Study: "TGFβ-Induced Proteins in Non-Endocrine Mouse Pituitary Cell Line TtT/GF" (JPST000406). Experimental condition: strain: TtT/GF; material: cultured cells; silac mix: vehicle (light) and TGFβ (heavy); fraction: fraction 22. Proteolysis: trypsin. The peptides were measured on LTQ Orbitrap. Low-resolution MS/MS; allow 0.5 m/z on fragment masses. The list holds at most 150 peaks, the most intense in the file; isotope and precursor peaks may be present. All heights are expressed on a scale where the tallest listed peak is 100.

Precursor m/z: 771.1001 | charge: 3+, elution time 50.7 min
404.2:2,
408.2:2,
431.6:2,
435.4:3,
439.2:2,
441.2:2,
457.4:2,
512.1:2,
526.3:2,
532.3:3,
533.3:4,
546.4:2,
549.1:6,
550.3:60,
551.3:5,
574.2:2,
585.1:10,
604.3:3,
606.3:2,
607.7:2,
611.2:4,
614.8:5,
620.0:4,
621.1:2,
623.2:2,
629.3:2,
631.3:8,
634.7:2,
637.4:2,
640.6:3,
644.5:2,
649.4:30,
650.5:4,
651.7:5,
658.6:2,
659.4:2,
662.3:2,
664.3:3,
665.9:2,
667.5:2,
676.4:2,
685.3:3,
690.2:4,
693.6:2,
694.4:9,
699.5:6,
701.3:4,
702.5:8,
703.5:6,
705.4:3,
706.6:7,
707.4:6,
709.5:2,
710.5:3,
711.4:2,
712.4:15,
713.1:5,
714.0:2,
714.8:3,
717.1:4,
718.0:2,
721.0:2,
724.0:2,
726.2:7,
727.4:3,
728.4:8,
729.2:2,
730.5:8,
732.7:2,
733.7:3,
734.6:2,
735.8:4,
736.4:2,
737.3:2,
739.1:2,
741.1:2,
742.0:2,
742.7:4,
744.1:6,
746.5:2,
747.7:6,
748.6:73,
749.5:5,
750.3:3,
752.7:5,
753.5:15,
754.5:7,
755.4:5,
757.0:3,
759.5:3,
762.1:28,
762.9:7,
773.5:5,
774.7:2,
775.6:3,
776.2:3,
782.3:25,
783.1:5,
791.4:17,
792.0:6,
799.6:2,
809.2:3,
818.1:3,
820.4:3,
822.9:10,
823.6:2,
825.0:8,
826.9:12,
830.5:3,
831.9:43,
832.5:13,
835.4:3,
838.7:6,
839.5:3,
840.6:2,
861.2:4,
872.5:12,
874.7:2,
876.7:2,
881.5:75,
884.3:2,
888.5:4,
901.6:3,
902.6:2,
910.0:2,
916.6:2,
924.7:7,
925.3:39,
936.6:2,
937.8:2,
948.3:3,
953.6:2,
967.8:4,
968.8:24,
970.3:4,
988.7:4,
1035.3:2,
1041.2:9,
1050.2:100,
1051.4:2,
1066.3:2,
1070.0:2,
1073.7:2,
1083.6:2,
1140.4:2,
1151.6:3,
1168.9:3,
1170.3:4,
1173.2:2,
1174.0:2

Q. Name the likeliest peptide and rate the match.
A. IVYSPVAGTR(+6)PSESIVVPGNTR(+6)
Reliability: firm, 99%

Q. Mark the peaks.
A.
* 550.3 = y5
* 551.3 = y5 isotope
* 585.1 = y17+++
* 649.4 = y6
* 650.5 = y6 isotope
* 712.4 = y13++ or b7-H2O
* 748.6 = y7
* 749.5 = y7 isotope
* 782.3 = b15++ or y15-H2O++
* 791.4 = y15++
* 822.9 = b16-H2O++
* 826.9 = y16++
* 831.9 = b16++
* 872.5 = b17-H2O++
* 881.5 = b17++
* 888.5 = b9
* 925.3 = y18++
* 968.8 = y19++
* 1041.2 = y20-H2O++
* 1050.2 = y20++

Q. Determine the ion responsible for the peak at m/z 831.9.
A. What appears at m/z 831.9 is b16++, namely the first 16 residues (IVYSPVAGTRPSESIV), charge 2+.

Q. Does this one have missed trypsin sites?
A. No.

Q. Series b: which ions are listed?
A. b9, b16 and b17.

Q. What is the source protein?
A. Collagen alpha-1(XII) chain (Col12a1, Q60847), residues 1968 to 1989.